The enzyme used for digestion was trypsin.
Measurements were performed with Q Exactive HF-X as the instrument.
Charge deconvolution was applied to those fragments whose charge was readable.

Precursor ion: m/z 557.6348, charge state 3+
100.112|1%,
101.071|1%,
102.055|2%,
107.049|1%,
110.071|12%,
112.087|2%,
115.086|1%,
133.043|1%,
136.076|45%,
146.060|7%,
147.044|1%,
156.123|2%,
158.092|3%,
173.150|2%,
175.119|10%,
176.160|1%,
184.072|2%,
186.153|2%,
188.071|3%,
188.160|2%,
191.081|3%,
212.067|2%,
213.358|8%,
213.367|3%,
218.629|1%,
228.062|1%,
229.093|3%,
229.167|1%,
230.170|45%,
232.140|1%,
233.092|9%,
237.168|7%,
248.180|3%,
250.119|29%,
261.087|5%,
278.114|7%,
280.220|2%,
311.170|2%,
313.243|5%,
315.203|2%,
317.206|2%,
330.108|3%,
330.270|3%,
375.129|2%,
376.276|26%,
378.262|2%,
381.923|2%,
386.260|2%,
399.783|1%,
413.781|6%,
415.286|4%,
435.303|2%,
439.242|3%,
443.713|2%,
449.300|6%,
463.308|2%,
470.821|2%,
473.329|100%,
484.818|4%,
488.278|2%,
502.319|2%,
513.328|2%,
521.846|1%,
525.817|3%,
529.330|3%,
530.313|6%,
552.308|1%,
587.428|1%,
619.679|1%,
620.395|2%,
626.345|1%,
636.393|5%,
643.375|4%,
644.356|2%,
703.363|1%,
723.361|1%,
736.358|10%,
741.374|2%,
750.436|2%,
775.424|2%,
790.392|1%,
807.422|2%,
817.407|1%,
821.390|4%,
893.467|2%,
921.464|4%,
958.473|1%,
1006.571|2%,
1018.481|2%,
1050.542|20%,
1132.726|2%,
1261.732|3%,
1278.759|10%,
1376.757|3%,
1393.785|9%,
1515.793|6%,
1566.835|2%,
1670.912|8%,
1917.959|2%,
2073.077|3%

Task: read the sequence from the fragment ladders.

The precursor at m/z 557.6348 with charge 3+ has a neutral mass of 1669.883 Da.

Stepping through the y ions from the C-terminus, beginning from water plus a proton (19.018):
y1 376.276: +357.258 = K(+229.16)
y2 473.329: +97.053 = P
y3 636.393: +163.064 = Y
y4 750.436: +114.043 = N
y? 1278.759: +528.323 = residues not identified by this step
y? 1393.785: +115.026 = D
Going from the last y ion to the whole peptide (MH+): 277.10 = maybe N + Y; order not shown

b series, read from the N-terminus, beginning at a proton (1.007):
b2 278.114: +277.107 = maybe N + Y; order not shown
b? 807.422: +529.308 = residues not identified by this step
b? 921.464: +114.042 = N

The complement of y 1278.759 lies 414.28 from b 807.422: maybe G + K(+229.16); order not shown

So far the sequence reads [277.107]D[414.28]NNYPK[TMT6plex], with masses in place of the unread parts.

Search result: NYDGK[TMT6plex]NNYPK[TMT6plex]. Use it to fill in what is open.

277.107: NY, 277.106 by calculation
414.28: GK[TMT6plex], 414.279 by calculation
Whole peptide: calculated 1669.883 Da, measured 1669.883.

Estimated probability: 99%
Fragment matches:
  136.076 Y immonium
  229.093 internal NN
  230.170 tag ion
  237.168 y2++
  250.119 a2
  261.087 b2-NH3
  278.114 b2
  375.129 b3-H2O
  376.276 y1
  415.286 internal GK[TMT6plex]
  473.329 y2
  529.330 internal GK[TMT6plex]N
  530.313 internal DGK[TMT6plex]
  636.393 y3
  643.375 internal GK[TMT6plex]NN
  644.356 internal DGK[TMT6plex]N
  750.436 y4
  790.392 b5-NH3
  807.422 b5
  893.467 a6
  921.464 b6
  1018.481 b7-NH3
  1261.732 y7-NH3
  1278.759 y7
  1376.757 y8-NH3
  1393.785 y8